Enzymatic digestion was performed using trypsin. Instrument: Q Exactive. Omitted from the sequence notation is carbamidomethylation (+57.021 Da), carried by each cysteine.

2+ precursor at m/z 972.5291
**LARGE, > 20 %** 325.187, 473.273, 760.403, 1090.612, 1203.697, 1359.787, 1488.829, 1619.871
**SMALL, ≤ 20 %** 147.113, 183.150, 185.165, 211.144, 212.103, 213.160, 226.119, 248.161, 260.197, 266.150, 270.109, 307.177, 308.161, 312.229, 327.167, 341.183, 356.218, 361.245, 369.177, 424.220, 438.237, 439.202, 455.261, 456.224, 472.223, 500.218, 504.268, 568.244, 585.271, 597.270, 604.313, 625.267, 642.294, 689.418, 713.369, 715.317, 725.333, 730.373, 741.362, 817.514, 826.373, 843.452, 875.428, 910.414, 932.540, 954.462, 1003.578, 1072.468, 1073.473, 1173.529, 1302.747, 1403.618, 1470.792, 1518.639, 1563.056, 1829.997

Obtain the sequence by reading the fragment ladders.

The uncharged mass of the precursor at m/z 972.5291 (2+) is 1943.044 Da.

With water plus a proton (19.018) as the starting point, the y ladder from the C-terminus reads:
y1 147.113: +128.095 = K
y2 260.197: +113.084 = L/I
y3 361.245: +101.048 = T
y? 689.418: +328.173 = residues not identified by this step
y? 817.514: +128.096 = K
y? 932.540: +115.026 = D
y? 1003.578: +71.038 = A
y? 1090.612: +87.034 = S
y? 1203.697: +113.085 = L/I
y? 1359.787: +156.090 = a gap consistent with R, or G + V
y? 1488.829: +129.042 = E
y? 1619.871: +131.042 = M
y? 1829.997: +210.126 = a gap consistent with L/I + P
Interval from the last y ion to the full peptide (MH+): 114.05 = N

The b series goes from the N-terminus, and its starting value is a proton (1.007):
b2 212.103: +211.096 = a gap consistent with N + P
b3 325.187: +113.084 = L/I
b4 456.224: +131.037 = M
b5 585.271: +129.047 = E
b6 642.294: +57.023 = G
b7 741.362: +99.068 = V

Joining the ladders at b 212.103 and y 1829.997: 97.04 = P

Result: NPLMEGVLSADK(328.173 Da)TLK, incomplete where a mass is shown. Leu and Ile weigh the same, so both are written L.

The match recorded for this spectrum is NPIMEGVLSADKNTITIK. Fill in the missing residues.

The gap of 328.173 is NTI, calculated 328.175.
The peptide's calculated mass is 1943.040 Da.

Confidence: high, 99%
Fragment matches: 1619.87 is y15; 325.19 is b3; 1203.70 is y11; 1359.79 is y13; 1090.61 is y10; 1488.83 is y14; 308.16 is b3-NH3; 213.16 is internal-VL; 817.51 is y7; 212.10 is b2; 642.29 is b6; 1003.58 is y9; 307.18 is b3-H2O; 713.37 is a7; 1830.00 is y17; 361.25 is y3; 741.36 is b7; 185.17 is internal-VL-CO; 456.22 is b4; 932.54 is y8; 689.42 is y6; 147.11 is y1; 260.20 is y2; 439.20 is b4-NH3; 211.14 is internal-PI; 625.27 is b6-NH3; 183.15 is internal-PI-CO; 568.24 is b5-NH3; 585.27 is b5